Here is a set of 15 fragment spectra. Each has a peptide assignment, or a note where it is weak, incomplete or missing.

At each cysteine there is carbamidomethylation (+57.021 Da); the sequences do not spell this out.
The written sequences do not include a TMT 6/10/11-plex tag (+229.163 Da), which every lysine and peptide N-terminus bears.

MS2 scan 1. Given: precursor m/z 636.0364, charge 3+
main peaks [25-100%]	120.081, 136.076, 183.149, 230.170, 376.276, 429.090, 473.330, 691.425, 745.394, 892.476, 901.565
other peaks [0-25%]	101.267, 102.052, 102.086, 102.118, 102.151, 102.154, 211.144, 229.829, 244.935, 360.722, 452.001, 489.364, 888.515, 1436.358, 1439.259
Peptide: SEALDFIPIDSLK
Estimated confidence: 99%
Matched peaks: 376.28 is y1 +K | 489.36 is y2 +L | 691.43 is y4 +DS | 901.57 is y6 +PI | 745.39 is b5 | 892.48 is b6 +F | 183.15 is int(IP-CO) | 211.14 is int(IP) | 120.08 is immonium F | 230.17 is tag ion

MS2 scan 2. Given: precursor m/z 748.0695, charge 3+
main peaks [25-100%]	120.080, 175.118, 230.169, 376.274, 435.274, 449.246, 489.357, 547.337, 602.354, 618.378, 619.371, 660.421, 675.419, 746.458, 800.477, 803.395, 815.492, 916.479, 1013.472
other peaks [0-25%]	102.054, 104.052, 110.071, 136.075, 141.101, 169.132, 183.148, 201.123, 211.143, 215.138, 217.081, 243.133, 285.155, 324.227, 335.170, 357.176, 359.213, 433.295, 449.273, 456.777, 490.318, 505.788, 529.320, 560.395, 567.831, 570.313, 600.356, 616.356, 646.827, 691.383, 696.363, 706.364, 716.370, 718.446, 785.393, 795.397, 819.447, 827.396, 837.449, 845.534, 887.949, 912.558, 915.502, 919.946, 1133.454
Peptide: VLS[Phospho]TSTDLEAAVADALK
Estimated confidence: 40%
Other possibilities: VLST[Phospho]STDLEAAVADALK 30%; VLSTS[Phospho]TDLEAAVADALK 25%
Same sequence; the site is what is uncertain.
Matched peaks under the best match: 376.27 is y1 +K | 489.36 is y2 +L | 560.40 is y3 +A | 675.42 is y4 +D | 746.46 is y5 +A | 845.53 is y6 +V | 1013.47 is b7 | 915.50 is b7-H3PO4 | 102.05 is immonium E | 230.17 is tag ion

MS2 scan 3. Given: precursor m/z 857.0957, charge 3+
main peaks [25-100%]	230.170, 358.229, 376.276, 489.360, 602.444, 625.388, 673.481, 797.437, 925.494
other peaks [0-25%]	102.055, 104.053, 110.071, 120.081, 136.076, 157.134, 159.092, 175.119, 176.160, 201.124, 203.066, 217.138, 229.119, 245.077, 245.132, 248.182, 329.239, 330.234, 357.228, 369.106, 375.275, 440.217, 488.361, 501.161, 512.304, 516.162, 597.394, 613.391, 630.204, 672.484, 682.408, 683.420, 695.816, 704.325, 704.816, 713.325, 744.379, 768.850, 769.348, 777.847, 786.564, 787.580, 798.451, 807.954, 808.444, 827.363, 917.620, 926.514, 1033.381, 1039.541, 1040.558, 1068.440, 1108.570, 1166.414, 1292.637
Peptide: QPGIGDQNSDS[Phospho]DEMLAILK
Estimated confidence: 60%
Other possibilities: QPGIGDQNS[Phospho]DSDEMLAILK 40%
Same sequence; the site is what is uncertain.
Matched peaks under the best match: 376.28 is y1 +K | 489.36 is y2 +L | 602.44 is y3 +I | 673.48 is y4 +A | 786.56 is y5 +L | 358.23 is b1 +Q | 512.30 is b3 +PG | 625.39 is b4 +I | 682.41 is b5 +G | 797.44 is b6 +D | 925.49 is b7 +Q | 1039.54 is b8 +N | 330.23 is a1 | 597.39 is a4 | 203.07 is int(SD) | 217.14 is int(ML-CO) | 245.08 is int(DE) | 245.13 is int(ML) | 440.22 is int(PGIGD) | 102.06 is immonium E | 104.05 is immonium M | 230.17 is tag ion

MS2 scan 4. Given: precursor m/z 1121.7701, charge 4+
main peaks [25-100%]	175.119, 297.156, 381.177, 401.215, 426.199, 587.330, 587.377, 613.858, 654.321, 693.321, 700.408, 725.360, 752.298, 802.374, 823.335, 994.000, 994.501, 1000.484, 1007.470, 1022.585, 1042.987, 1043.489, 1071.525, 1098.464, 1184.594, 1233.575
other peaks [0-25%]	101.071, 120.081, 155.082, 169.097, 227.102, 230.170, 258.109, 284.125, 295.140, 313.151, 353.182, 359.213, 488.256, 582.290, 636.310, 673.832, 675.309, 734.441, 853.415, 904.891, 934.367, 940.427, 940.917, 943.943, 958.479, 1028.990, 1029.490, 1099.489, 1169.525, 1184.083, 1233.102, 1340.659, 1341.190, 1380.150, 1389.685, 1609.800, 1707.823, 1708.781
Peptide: EEVIPRS[Phospho]PEPCPGQQAPGPEPSQPAQELAFQAPSS[Phospho]PER
Estimated confidence: 98%
Matched peaks: 175.12 is y1 +R | 401.22 is y3 +PE | 752.30 is y6 +PSS[Phospho] | 823.34 is y7 +A | 1098.46 is y9 +FQ | 359.21 is b1 +E | 488.26 is b2 +E | 587.33 is b3 +V | 700.41 is b4 +I | 673.83 is b9²⁺ | 802.37 is b11²⁺ +PC | 1007.47 is b15²⁺ | 1042.99 is b16²⁺ +A | 654.32 is y6-H3PO4 | 725.36 is y7-H3PO4 | 853.42 is y8-H3PO4 | 934.37 is y8-NH3 | 1000.48 is y9-H3PO4 | 1071.53 is y10-H3PO4 | 1609.80 is y15-H3PO4 | 1022.59 is b7-H3PO4 | 958.48 is b15-H3PO4²⁺ | 994.00 is b16-H3PO4²⁺ | 1184.08 is b20-H3PO4²⁺ | 1380.15 is b23-H2O²⁺ | 155.08 is int(PG) | 169.10 is int(AP) | 227.10 is int(PE) | 258.11 is int(QE) | 284.13 is int(GPE) | 295.14 is int(PSQ-H2O) | 297.16 is int(QAP) | 313.15 is int(PSQ) | 381.18 is int(PGPE) | 426.20 is int(PAQE) | 101.07 is immonium Q | 120.08 is immonium F | 230.17 is tag ion | 994.50 is b16-H3PO4²⁺+i | 1043.49 is b16²⁺+i | 1184.59 is b20-H3PO4²⁺+i

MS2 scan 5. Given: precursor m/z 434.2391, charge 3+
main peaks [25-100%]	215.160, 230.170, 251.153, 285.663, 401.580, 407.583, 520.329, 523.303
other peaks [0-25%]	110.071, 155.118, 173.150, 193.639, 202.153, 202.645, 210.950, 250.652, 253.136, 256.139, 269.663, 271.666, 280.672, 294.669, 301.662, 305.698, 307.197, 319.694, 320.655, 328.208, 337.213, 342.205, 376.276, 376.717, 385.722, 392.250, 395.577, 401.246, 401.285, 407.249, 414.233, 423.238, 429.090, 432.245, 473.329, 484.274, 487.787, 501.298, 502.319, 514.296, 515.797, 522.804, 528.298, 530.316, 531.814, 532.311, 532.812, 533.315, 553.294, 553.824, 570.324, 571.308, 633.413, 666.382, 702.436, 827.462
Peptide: RDS[Phospho]LSGK
Estimated confidence: 99%
Matched peaks: 376.28 is y1 +K | 520.33 is y3 +SG | 633.41 is y4 +L | 193.64 is b1²⁺ +R | 501.30 is b2 +D | 251.15 is b2²⁺ | 502.32 is y3-H2O | 702.44 is y5-H3PO4 | 484.27 is b2-NH3 | 570.32 is b3-H3PO4 | 285.66 is b3-H3PO4²⁺ | 342.21 is b4-H3PO4²⁺ | 385.72 is b5-H3PO4²⁺ | 827.46 is b6-H3PO4 | 414.23 is b6-H3PO4²⁺ | 401.58 is precursor-H3PO4³⁺ | 230.17 is tag ion

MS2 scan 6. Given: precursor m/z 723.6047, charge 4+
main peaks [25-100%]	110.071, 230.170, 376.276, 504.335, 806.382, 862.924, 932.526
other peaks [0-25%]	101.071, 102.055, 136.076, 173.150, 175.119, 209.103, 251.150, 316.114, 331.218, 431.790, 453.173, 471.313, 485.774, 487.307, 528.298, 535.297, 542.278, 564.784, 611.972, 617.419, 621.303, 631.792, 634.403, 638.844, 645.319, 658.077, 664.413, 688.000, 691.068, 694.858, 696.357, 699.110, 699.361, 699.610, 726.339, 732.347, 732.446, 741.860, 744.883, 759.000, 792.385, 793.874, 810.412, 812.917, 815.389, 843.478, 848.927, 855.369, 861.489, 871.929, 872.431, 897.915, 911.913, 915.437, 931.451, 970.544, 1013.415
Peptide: TQS[Phospho]SGQDGRPQEELHAEDLQK
Estimated confidence: 75%
Other possibilities: TQSS[Phospho]GQDGRPQEELHAEDLQK 20%
Same sequence; the site is what is uncertain.
Matched peaks under the best match: 376.28 is y1 +K | 504.34 is y2 +Q | 617.42 is y3 +L | 732.45 is y4 +D | 861.49 is y5 +E | 932.53 is y6 +A | 535.30 is y7²⁺ +H | 331.22 is b1 +T | 1013.42 is b7 | 855.37 is b13²⁺ | 911.91 is b14²⁺ +L | 759.00 is b18³⁺ | 487.31 is y2-NH3 | 843.48 is y5-H2O | 528.30 is b3-H3PO4 | 915.44 is b7-H3PO4 | 564.78 is b9-H3PO4²⁺ | 741.86 is b12-H3PO4²⁺ | 806.38 is b13-H3PO4²⁺ | 862.92 is b14-H3PO4²⁺ | 931.45 is b15-H3PO4²⁺ | 699.11 is precursor-H3PO4⁴⁺ | 209.10 is int(HA) | 251.15 is int(LH) | 316.11 is int(AED) | 453.17 is int(HAED) | 101.07 is immonium Q | 102.06 is immonium E | 110.07 is immonium H | 230.17 is tag ion | 699.36 is precursor-H3PO4⁴⁺+i | 699.61 is precursor-H3PO4⁴⁺+2i

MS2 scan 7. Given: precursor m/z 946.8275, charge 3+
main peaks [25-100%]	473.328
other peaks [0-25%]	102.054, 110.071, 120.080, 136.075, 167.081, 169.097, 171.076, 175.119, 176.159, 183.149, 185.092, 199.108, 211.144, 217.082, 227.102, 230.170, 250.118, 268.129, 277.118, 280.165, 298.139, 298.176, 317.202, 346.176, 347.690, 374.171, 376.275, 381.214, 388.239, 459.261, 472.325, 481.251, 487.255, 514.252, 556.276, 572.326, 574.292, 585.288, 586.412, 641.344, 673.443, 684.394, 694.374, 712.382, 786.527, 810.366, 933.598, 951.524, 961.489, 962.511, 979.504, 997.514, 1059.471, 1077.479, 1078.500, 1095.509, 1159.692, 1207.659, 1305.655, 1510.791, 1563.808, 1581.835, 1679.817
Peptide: SAPSS[Phospho]APSTPLSTDAPEFLSIPK
Estimated confidence: 90%
Matched peaks: 376.28 is y1 +K | 473.33 is y2 +P | 586.41 is y3 +I | 673.44 is y4 +S | 786.53 is y5 +L | 933.60 is y6 +F | 1159.69 is y8 +PE | 317.20 is b1 +S | 388.24 is b2 +A | 572.33 is b4 +PS | 810.37 is b6 +S[Phospho]A | 641.34 is b5-H3PO4 | 712.38 is b6-H3PO4 | 997.51 is b9-H3PO4 | 1077.48 is b9-H2O | 1207.66 is b11-H3PO4 | 167.08 is int(PS-H2O) | 169.10 is int(AP) | 183.15 is int(PL-CO) | 185.09 is int(PS) | 199.11 is int(TP) | 211.14 is int(PL) | 217.08 is int(TD) | 227.10 is int(PE) | 277.12 is int(EF) | 280.17 is int(PLS-H2O) | 298.14 is int(APE) | 298.18 is int(PLS) | 374.17 is int(PEF) | 487.26 is int(PEFL) | 514.25 is int(PLSTD) | 585.29 is int(PLSTDA) | 102.05 is immonium E | 120.08 is immonium F | 230.17 is tag ion

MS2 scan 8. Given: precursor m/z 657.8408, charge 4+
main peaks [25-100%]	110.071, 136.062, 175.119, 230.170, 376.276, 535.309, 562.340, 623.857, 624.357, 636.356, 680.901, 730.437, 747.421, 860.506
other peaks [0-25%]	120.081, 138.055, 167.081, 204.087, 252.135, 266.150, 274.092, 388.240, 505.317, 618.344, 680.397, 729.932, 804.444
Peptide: SAFTPATATGSS[Phospho]PSPVLGQGEK
Estimated confidence: 35%
Other possibilities: SAFTPATATGSSPS[Phospho]PVLGQGEK 35%; SAFTPATATGS[Phospho]SPSPVLGQGEK 10%; SAFTPAT[Phospho]ATGSSPSPVLGQGEK 10%
Same sequence; the site is what is uncertain.
Matched peaks under the best match: 376.28 is y1 +K | 505.32 is y2 +E | 562.34 is y3 +G | 747.42 is y5 +GQ | 860.51 is y6 +L | 388.24 is b2 +SA | 535.31 is b3 +F | 636.36 is b4 +T | 804.44 is b6 +PA | 618.34 is b4-H2O | 120.08 is immonium F | 230.17 is tag ion

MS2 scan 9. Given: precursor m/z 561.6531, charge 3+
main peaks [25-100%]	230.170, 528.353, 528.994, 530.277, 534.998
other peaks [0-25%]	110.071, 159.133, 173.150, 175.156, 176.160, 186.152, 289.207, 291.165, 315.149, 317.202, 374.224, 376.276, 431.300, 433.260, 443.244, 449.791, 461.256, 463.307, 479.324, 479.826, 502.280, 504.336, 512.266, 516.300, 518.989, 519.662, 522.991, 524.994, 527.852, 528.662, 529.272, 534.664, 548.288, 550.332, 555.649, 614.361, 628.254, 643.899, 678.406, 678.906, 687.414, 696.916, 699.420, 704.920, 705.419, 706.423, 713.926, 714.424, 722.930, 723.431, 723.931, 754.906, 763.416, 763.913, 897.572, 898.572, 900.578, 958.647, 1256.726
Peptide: SGSS[Phospho]PPKQK
Estimated confidence: 98%
Matched peaks: 376.28 is y1 +K | 504.34 is y2 +Q | 431.30 is y3²⁺ +K | 958.65 is y4 +P | 479.83 is y4²⁺ | 528.35 is y5²⁺ +P | 317.20 is b1 +S | 374.22 is b2 +G | 461.26 is b3 +S | 628.25 is b4 +S[Phospho] | 443.24 is b3-H2O | 530.28 is b4-H3PO4 | 289.21 is a1 | 433.26 is a3 | 528.99 is precursor-H3PO4³⁺ | 555.65 is precursor-H2O³⁺ | 230.17 is tag ion

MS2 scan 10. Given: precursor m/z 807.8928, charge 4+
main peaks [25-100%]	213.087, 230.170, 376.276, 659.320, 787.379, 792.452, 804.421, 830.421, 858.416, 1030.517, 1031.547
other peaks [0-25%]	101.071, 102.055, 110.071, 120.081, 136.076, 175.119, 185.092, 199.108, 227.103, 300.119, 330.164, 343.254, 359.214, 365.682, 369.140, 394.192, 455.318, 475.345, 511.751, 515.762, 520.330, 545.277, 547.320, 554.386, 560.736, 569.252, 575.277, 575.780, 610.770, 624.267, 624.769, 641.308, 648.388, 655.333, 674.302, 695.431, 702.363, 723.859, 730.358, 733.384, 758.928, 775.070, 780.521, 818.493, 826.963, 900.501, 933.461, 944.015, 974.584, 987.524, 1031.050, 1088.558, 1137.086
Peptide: EGEGGAGAPDSSSFS[Phospho]PKVPEAGESLATR
Estimated confidence: 98%
Matched peaks: 175.12 is y1 +R | 547.32 is y5 | 733.38 is y7 +GE | 804.42 is y8 +A | 933.46 is y9 +E | 1030.52 is y10 +P | 515.76 is y10²⁺ | 792.45 is y13²⁺ +PKV | 359.21 is b1 +E | 545.28 is b3 +GE | 659.32 is b5 +GG | 730.36 is b6 +A | 787.38 is b7 +G | 858.42 is b8 +A | 826.96 is y14-H3PO4²⁺ | 900.50 is y15-H3PO4²⁺ | 944.02 is y16-H3PO4²⁺ | 987.52 is y17-H3PO4²⁺ | 1031.05 is y18-H3PO4²⁺ | 1088.56 is y19-H3PO4²⁺ | 1137.09 is y20-H3PO4²⁺ | 641.31 is b5-H2O | 702.36 is a6 | 830.42 is a8 | 185.09 is int(PD-CO) | 199.11 is int(PE-CO) | 213.09 is int(PD) | 227.10 is int(PE) | 300.12 is int(PDS) | 330.16 is int(ESL) | 455.32 is int(PK) | 554.39 is int(PKV) | 102.06 is immonium E | 120.08 is immonium F | 230.17 is tag ion

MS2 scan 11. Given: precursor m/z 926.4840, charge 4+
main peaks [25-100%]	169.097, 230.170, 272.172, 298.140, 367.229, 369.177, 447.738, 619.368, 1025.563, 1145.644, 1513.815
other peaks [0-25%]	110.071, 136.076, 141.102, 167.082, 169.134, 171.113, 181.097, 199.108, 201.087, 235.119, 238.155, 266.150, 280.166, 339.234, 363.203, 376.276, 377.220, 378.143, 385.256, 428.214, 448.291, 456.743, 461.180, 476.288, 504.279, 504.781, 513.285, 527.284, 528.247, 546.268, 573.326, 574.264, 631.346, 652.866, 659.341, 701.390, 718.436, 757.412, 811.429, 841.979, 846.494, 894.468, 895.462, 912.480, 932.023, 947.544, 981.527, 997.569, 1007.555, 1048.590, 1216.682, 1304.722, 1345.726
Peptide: HPPSYTLPLS[Phospho]PVLS[Phospho]PTLPAEAPTTQVPHLPR
Estimated confidence: 85%
Other possibilities: HPPSYTLPLS[Phospho]PVLSPT[Phospho]LPAEAPTTQVPHLPR 10%
Same sequence; the site is what is uncertain.
Matched peaks under the best match: 272.17 is y2 +PR | 385.26 is y3 +L | 619.37 is y5 +PH | 718.44 is y6 +V | 846.49 is y7 +Q | 947.54 is y8 +T | 1048.59 is y9 +T | 1145.64 is y10 +P | 573.33 is y10²⁺ | 1216.68 is y11 +A | 1345.73 is y12 +E | 1513.82 is y14 +PA | 757.41 is y14²⁺ | 367.23 is b1 +H | 811.43 is b5 | 912.48 is b6 +T | 456.74 is b6²⁺ | 1025.56 is b7 +L | 513.29 is b7²⁺ | 894.47 is b6-H2O | 447.74 is b6-H2O²⁺ | 1007.56 is b7-H2O | 504.28 is b7-H2O²⁺ | 1304.72 is b10-H3PO4 | 652.87 is b10-H3PO4²⁺ | 701.39 is b11-H3PO4²⁺ | 339.23 is a1 | 997.57 is a7 | 141.10 is int(PA-CO) | 169.10 is int(PA) | 171.11 is int(PT-CO) | 181.10 is int(PT-H2O) | 199.11 is int(PT) | 201.09 is int(AE) | 235.12 is int(PH) | 298.14 is int(PAE) | 369.18 is int(PAEA) | 378.14 is int(PLS[Phospho]) | 428.21 is int(PTTQ) | 527.28 is int(PTTQV) | 574.26 is int(PLS[Phospho]PV) | 659.34 is int(PPSYTL) | 110.07 is immonium H | 136.08 is immonium Y | 230.17 is tag ion | 504.78 is b7-H2O²⁺+i

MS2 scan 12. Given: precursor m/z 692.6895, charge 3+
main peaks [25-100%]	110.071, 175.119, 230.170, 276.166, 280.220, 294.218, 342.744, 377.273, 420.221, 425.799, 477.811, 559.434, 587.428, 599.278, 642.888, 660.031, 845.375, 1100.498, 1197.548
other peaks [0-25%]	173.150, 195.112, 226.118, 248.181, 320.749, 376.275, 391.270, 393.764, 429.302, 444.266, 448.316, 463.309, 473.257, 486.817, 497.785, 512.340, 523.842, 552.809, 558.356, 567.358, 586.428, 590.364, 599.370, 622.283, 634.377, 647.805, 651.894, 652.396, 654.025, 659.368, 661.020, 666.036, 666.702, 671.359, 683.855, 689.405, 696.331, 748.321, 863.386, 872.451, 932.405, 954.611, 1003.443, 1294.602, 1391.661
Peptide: KPPPPAS[Phospho]PGSSDSSAR
Estimated confidence: 70%
Other possibilities: KPPPPASPGS[Phospho]SDSSAR 25%
Same sequence; the site is what is uncertain.
Matched peaks under the best match: 175.12 is y1 +R | 420.22 is y4 +SSA | 622.28 is y6 +SD | 863.39 is y9 +PGS | 587.43 is b1 +K | 294.22 is b1²⁺ | 342.74 is b2²⁺ +P | 391.27 is b3²⁺ +P | 523.84 is b6²⁺ +PPA | 748.32 is y8-H2O | 845.38 is y9-H2O | 932.41 is y10-H3PO4 | 1003.44 is y11-H3PO4 | 1100.50 is y12-H3PO4 | 1197.55 is y13-H3PO4 | 599.28 is y13-H3PO4²⁺ | 1294.60 is y14-H3PO4 | 647.81 is y14-H3PO4²⁺ | 1391.66 is y15-H3PO4 | 696.33 is y15-H3PO4²⁺ | 558.36 is b7-H3PO4²⁺ | 559.43 is a1 | 660.03 is precursor-H3PO4³⁺ | 195.11 is int(PP) | 230.17 is tag ion

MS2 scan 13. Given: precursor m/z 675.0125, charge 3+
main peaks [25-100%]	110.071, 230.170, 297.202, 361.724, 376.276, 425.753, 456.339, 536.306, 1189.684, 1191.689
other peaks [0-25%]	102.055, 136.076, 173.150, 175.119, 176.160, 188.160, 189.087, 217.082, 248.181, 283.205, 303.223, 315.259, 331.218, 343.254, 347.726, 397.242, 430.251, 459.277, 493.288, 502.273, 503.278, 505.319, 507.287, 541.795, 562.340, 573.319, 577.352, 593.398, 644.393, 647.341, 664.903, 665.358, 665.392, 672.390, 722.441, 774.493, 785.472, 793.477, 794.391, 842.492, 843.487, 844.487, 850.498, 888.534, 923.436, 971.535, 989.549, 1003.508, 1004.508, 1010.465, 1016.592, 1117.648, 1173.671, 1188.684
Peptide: IIHEAGYSEEECK
Estimated confidence: 99%
Matched peaks: 376.28 is y1 +K | 536.31 is y2 +C | 794.39 is y4 +EE | 923.44 is y5 +E | 1010.47 is y6 +S | 343.25 is b1 +I | 456.34 is b2 +I | 593.40 is b3 +H | 297.20 is b3²⁺ | 722.44 is b4 +E | 361.72 is b4²⁺ | 793.48 is b5 +A | 397.24 is b5²⁺ | 850.50 is b6 +G | 425.75 is b6²⁺ | 507.29 is b7²⁺ +Y | 647.34 is y3-H2O | 541.80 is b8-H2O²⁺ | 315.26 is a1 | 189.09 is int(SE-CO) | 217.08 is int(SE) | 102.06 is immonium E | 110.07 is immonium H | 136.08 is immonium Y | 230.17 is tag ion

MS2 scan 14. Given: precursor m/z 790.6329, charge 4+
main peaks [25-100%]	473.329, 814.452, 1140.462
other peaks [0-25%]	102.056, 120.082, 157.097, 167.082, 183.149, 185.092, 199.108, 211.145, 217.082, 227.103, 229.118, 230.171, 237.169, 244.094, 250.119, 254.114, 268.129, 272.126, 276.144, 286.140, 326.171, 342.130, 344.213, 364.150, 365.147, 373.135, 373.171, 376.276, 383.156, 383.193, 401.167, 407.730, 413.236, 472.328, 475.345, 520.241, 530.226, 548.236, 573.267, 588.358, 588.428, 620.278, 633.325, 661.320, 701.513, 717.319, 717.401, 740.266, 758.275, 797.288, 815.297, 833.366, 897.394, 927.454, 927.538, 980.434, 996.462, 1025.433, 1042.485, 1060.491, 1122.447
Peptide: NS[Phospho]CSGPLDPSTFPSSEFLLPEDPK
Estimated confidence: 98%
Matched peaks: 376.28 is y1 +K | 473.33 is y2 +P | 237.17 is y2²⁺ | 588.36 is y3 +D | 717.40 is y4 +E | 814.45 is y5 +P | 407.73 is y5²⁺ | 927.54 is y6 +L | 344.21 is b1 +N | 758.28 is b4 +S[Phospho]CS | 815.30 is b5 +G | 1025.43 is b7 +PL | 1140.46 is b8 +D | 413.24 is b2-H3PO4 | 573.27 is b3-H3PO4 | 740.27 is b4-H2O | 717.32 is b5-H3PO4 | 797.29 is b5-H2O | 927.45 is b7-H3PO4 | 1042.49 is b8-H3PO4 | 1122.45 is b8-H2O | 157.10 is int(PS-CO) | 167.08 is int(PS-H2O) | 183.15 is int(PL-CO) | 185.09 is int(PS) | 199.11 is int(PE-CO) | 211.15 is int(PL) | 217.08 is int(SE) | 227.10 is int(PE) | 229.12 is int(LD) | 254.11 is int(PSS-H2O) | 268.13 is int(PST-H2O) | 272.13 is int(PSS) | 286.14 is int(PST) | 326.17 is int(PLD) | 342.13 is int(PED) | 364.15 is int(SEF) | 383.19 is int(GPLD) | 401.17 is int(DPST) | 548.24 is int(PSSEF) | 661.32 is int(PSSEFL) | 102.06 is immonium E | 120.08 is immonium F | 230.17 is tag ion

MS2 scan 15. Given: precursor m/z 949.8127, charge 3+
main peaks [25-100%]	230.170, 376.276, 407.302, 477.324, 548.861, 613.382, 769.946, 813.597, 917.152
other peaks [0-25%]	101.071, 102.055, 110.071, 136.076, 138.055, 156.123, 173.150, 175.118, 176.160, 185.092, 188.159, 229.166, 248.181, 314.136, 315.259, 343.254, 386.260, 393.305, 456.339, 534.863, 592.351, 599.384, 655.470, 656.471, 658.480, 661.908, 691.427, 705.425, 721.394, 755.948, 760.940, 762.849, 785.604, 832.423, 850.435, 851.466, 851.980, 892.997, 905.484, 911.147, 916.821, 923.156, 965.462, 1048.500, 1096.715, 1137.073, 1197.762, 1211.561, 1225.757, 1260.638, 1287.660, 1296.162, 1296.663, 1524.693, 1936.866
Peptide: LLKPGEEPSEYT[Phospho]DEEDTK
Estimated confidence: 99%
Matched peaks: 376.28 is y1 +K | 477.32 is y2 +T | 592.35 is y3 +D | 721.39 is y4 +E | 850.44 is y5 +E | 965.46 is y6 +D | 343.25 is b1 +L | 456.34 is b2 +L | 813.60 is b3 +K | 407.30 is b3²⁺ | 1096.72 is b6 +PGE | 548.86 is b6²⁺ | 1225.76 is b7 +E | 613.38 is b7²⁺ | 661.91 is b8²⁺ +P | 705.43 is b9²⁺ +S | 769.95 is b10²⁺ +E | 832.42 is y5-H2O | 1048.50 is y7-H3PO4 | 1211.56 is y8-H3PO4 | 1524.69 is y11-H3PO4 | 762.85 is y11-H3PO4²⁺ | 1936.87 is y15-H3PO4 | 760.94 is b10-H2O²⁺ | 893.00 is b12-H3PO4²⁺ | 1137.07 is b16-H3PO4²⁺ | 315.26 is a1 | 785.60 is a3 | 1197.76 is a7 | 917.15 is precursor-H3PO4³⁺ | 185.09 is int(PS) | 314.14 is int(EPS) | 102.06 is immonium E | 136.08 is immonium Y | 230.17 is tag ion

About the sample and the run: Sample: Rattus norvegicus. Protein cleavage by trypsin. MS used: LTQ Orbitrap Elite.